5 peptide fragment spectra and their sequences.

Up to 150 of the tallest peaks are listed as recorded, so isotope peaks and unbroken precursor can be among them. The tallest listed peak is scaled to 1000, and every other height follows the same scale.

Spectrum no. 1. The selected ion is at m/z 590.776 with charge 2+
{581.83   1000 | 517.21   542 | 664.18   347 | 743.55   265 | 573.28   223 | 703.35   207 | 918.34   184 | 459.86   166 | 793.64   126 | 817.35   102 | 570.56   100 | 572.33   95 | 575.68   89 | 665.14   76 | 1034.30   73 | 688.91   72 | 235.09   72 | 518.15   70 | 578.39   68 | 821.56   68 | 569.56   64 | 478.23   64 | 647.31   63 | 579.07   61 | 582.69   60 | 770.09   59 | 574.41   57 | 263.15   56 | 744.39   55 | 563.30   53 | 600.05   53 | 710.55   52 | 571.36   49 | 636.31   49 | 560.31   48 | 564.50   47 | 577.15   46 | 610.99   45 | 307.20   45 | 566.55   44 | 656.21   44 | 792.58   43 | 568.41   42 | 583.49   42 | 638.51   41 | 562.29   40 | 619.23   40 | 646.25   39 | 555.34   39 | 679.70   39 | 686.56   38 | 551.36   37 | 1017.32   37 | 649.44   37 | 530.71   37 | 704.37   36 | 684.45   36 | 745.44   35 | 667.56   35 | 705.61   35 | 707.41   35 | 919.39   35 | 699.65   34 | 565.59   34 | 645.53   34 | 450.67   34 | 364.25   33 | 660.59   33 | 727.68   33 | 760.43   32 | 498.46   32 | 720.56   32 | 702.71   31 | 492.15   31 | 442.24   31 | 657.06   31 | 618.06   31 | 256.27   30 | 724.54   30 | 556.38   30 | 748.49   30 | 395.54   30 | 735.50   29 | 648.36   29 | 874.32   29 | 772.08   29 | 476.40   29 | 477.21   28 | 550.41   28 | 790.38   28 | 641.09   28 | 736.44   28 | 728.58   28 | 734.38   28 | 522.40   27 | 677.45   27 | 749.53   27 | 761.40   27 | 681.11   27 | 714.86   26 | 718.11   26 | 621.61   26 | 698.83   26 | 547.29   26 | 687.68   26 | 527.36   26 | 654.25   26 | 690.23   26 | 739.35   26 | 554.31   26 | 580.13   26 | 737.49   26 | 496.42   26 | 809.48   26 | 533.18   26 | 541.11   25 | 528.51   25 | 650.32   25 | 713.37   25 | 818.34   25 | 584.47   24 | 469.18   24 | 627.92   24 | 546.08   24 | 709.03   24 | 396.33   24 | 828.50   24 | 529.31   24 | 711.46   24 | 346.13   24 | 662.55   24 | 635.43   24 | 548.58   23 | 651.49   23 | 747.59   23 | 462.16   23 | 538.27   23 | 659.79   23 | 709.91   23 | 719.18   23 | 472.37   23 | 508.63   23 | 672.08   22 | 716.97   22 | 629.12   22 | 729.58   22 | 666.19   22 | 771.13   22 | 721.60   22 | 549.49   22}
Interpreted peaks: 459.86 (y7^2), 517.21 (y4), 518.15 (y4 M+1), 581.83 (p-18^2), 664.18 (b5), 665.14 (b5 M+1), 703.35 (y5), 704.37 (y5 M+1), 817.35 (y6), 818.34 (y6 M+1), 874.32 (b7), 918.34 (y7), 919.39 (y7 M+1), 1017.32 (b8-17)
Sequences that fit:
  DFTNWPIC(cam)K, firm
Monoisotopic mass: 1179.5383 Da

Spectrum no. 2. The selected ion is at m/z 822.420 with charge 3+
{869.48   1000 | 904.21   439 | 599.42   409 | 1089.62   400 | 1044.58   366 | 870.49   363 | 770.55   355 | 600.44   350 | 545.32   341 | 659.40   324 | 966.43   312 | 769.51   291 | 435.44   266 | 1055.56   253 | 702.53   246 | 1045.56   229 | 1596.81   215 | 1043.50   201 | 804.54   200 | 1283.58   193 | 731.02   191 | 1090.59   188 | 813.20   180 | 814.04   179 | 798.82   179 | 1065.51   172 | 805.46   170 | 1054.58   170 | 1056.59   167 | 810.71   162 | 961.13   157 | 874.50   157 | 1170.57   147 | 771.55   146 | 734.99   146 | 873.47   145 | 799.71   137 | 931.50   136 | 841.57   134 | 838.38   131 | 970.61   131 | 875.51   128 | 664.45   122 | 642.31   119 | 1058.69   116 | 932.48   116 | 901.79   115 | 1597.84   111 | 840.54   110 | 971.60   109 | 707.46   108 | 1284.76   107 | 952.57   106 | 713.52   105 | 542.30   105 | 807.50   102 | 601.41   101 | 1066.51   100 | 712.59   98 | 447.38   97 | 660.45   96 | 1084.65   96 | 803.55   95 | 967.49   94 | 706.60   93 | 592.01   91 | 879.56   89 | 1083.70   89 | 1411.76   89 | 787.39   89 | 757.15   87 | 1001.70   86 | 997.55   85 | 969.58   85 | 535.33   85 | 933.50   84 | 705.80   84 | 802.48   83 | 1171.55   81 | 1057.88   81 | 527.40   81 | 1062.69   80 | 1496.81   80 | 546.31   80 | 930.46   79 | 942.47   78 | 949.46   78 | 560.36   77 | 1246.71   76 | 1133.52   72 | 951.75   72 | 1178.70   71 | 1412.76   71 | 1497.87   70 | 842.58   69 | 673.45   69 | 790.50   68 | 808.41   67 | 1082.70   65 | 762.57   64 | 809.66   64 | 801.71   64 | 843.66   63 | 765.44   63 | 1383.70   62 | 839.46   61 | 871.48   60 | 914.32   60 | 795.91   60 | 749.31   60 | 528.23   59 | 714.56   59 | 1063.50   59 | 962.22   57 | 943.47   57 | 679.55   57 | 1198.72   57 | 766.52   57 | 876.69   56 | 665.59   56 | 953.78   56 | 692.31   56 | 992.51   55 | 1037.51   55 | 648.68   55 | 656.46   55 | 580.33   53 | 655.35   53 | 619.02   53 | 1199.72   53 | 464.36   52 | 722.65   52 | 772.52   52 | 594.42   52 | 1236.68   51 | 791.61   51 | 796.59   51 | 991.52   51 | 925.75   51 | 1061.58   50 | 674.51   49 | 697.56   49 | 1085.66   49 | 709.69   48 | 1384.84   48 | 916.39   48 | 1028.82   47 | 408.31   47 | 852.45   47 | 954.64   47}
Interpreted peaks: 435.44 (y7^2), 464.36 (b5), 535.33 (b6), 545.32 (y4), 546.31 (y4 M+1), 592.01 (y10^2), 642.31 (b12^2 or y5-17), 659.40 (y5), 660.45 (y5 M+1), 664.45 (b7), 665.59 (b7 M+1), 705.80 (y12^2), 706.60 (b13^2), 734.99 (b14^2), 762.57 (y13^2), 852.45 (y7-17), 869.48 (y7), 870.49 (y7 M+1), 901.79 (y15^2), 904.21 (b17^2), 942.47 (b9), 943.47 (b9 M+1), 961.13 (b18^2), 966.43 (y16^2), 997.55 (y8), 1001.70 (y17^2), 1054.58 (y9), 1055.56 (b10), 1056.59 (b10 M+1), 1170.57 (b11), 1171.55 (b11 M+1), 1283.58 (b12), 1284.76 (b12 M+1), 1411.76 (b13), 1412.76 (b13 M+1), 1596.81 (b15), 1597.84 (b15 M+1)
Sequences that fit:
  GPPVLAEDYLDIQGQPINPWSR, firm
Monoisotopic mass: 2464.2387 Da

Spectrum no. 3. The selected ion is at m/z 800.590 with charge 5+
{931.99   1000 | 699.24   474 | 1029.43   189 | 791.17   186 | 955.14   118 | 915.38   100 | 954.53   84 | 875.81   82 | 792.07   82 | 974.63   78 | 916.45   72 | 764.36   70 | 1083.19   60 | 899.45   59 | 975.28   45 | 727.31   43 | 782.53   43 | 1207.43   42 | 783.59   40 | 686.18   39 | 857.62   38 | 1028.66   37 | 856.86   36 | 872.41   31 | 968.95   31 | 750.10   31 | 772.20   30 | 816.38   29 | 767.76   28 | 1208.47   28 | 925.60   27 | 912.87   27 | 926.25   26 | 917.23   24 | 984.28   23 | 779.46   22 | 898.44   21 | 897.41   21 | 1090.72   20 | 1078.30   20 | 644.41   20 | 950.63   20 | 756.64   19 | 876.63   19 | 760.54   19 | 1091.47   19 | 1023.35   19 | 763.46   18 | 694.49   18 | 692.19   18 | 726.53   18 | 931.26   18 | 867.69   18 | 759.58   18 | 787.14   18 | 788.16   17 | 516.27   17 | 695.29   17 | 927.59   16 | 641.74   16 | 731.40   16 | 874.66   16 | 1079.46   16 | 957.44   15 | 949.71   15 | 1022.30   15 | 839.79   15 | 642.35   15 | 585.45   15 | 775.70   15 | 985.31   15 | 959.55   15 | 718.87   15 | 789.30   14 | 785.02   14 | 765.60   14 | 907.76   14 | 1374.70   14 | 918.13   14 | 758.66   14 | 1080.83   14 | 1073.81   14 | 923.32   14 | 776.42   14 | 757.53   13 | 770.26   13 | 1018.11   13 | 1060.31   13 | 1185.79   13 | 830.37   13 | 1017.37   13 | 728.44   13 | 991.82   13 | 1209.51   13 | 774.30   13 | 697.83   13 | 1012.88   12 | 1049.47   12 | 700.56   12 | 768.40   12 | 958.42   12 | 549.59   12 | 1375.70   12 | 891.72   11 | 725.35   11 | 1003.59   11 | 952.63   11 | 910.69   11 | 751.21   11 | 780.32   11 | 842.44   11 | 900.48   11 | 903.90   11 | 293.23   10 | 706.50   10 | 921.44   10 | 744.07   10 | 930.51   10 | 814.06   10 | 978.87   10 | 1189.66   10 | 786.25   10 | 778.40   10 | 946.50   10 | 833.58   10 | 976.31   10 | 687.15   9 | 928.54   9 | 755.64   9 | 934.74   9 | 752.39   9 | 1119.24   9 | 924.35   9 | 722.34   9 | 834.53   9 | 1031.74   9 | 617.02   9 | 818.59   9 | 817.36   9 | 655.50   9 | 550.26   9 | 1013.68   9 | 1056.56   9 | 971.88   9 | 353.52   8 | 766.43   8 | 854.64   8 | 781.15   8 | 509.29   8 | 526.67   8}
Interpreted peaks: 644.41 (b6), 750.10 (y15^2), 875.81 (y25^3), 897.41 (b9-18), 898.44 (b9-17), 915.38 (b9), 974.63 (y28^3), 1078.30 (b10), 1079.46 (b10 M+1), 1207.43 (b11), 1208.47 (b11 M+1)
Sequences that fit:
  SPPAYQDGVYEPAGQDRPNPFTISEIAHKGESGLGSAR, good
Monoisotopic mass: 3997.9195 Da

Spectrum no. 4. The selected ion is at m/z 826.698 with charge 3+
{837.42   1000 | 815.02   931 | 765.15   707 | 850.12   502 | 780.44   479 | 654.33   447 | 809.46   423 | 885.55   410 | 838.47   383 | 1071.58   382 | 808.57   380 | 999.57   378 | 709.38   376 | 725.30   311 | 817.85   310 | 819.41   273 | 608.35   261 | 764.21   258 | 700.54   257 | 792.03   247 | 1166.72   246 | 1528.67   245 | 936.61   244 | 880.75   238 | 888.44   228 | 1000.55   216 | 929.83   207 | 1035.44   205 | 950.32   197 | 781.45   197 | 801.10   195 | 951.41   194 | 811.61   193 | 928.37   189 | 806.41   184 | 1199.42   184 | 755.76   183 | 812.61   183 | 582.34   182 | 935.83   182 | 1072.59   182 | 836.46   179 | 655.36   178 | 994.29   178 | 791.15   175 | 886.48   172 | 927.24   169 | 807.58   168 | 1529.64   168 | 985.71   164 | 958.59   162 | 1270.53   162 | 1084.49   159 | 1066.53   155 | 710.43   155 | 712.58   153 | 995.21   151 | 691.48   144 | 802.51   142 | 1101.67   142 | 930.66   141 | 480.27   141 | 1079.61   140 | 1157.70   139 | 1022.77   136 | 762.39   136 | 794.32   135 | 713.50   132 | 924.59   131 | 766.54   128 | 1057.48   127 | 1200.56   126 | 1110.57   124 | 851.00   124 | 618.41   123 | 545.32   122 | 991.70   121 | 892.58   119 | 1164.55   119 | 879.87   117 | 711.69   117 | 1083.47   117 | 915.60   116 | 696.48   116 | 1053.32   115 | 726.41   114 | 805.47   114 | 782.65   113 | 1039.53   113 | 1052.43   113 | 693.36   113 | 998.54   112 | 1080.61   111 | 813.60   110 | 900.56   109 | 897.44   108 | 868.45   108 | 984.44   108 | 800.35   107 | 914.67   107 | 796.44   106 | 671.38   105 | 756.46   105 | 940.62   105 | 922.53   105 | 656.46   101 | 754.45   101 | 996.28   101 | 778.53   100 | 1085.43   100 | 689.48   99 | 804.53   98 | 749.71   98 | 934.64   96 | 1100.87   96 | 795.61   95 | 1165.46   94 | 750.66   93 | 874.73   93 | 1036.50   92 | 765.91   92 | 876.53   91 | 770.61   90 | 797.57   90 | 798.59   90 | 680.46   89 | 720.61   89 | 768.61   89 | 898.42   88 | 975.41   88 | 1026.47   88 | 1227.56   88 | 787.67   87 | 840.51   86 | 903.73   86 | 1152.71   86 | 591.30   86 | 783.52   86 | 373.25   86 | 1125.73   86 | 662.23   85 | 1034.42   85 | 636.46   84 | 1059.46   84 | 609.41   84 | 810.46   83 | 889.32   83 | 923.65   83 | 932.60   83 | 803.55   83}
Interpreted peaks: 480.27 (y4), 545.32 (b5), 591.30 (y5-17 or b11-18^2), 608.35 (y5), 609.41 (y5 M+1), 671.38 (b7-18), 700.54 (b13^2), 709.38 (y6), 710.43 (y6 M+1), 762.39 (y7-18), 765.15 (b14^2), 780.44 (y7), 781.45 (y7 M+1), 819.41 (b8-17 or y8-18), 836.46 (b8), 837.42 (y8), 838.47 (y8 M+1), 850.12 (b16^2), 885.55 (b17^2), 1035.44 (b10-17), 1036.50 (b10-17 M+1), 1052.43 (b10), 1057.48 (b20^2), 1079.61 (y10), 1080.61 (y10 M+1), 1166.72 (b22^2), 1270.53 (b12), 1528.67 (b14), 1529.64 (b14 M+1)
Sequences that fit:
  VAMDQSGFDTFAEEIGATQDSMK, firm
Monoisotopic mass: 2477.0727 Da

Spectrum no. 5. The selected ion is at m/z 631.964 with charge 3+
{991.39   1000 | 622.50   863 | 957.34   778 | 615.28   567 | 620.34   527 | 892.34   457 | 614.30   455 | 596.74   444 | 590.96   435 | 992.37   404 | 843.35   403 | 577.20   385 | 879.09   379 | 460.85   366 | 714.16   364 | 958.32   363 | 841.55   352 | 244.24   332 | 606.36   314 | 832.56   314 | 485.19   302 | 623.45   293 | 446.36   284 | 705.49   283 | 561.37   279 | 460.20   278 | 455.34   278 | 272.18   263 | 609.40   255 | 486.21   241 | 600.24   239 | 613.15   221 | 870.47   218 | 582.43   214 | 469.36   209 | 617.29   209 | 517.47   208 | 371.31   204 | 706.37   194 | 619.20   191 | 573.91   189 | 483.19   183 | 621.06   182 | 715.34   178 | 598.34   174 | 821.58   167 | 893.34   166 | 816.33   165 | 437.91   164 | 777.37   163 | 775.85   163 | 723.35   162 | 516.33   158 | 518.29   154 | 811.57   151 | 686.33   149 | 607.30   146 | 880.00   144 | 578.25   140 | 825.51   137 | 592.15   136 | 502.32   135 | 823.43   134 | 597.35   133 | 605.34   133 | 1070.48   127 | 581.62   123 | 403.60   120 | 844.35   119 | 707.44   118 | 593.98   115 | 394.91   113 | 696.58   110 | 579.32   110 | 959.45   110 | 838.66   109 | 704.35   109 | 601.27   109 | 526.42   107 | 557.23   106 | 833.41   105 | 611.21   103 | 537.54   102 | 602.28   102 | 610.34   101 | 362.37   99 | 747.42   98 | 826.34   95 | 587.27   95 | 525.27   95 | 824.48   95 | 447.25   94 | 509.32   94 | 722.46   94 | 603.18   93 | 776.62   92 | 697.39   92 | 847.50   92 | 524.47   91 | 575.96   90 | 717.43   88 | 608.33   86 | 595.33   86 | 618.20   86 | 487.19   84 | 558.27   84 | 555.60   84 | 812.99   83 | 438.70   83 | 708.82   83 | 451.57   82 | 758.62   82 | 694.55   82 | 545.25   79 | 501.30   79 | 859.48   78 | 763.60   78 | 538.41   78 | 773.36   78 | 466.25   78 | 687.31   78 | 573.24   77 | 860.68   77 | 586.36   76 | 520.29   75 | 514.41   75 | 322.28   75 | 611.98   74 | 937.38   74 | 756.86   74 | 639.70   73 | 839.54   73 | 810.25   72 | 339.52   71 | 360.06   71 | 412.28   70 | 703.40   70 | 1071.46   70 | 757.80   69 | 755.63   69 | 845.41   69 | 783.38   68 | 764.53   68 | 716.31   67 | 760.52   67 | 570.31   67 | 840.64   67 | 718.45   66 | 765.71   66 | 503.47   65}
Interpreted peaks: 322.28 (y2), 469.36 (b8^2), 485.19 (y3), 526.42 (b9^2), 590.96 (b10^2), 600.24 (y4), 601.27 (y4 M+1), 705.49 (b12^2), 714.16 (y5), 715.34 (y5 M+1), 723.35 (b6), 821.58 (y13^2), 843.35 (y6), 844.35 (y6 M+1), 879.09 (y14^2), 937.38 (b8), 957.34 (y7), 958.32 (y7 M+1), 1070.48 (y8), 1071.46 (y8 M+1)
Sequences that fit:
  HDDKLNTLNENDYFR, firm
Monoisotopic mass: 1892.8653 Da

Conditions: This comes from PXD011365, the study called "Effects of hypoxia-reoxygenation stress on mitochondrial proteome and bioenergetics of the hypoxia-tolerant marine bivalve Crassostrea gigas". Biological source: Magallana gigas. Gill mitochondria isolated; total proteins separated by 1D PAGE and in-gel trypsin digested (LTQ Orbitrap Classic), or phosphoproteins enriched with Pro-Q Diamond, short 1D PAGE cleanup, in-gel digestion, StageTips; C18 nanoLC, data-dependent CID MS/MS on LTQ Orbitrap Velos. Enzyme used for proteolysis: trypsin. Expect fragment mass errors of up to 0.5 m/z.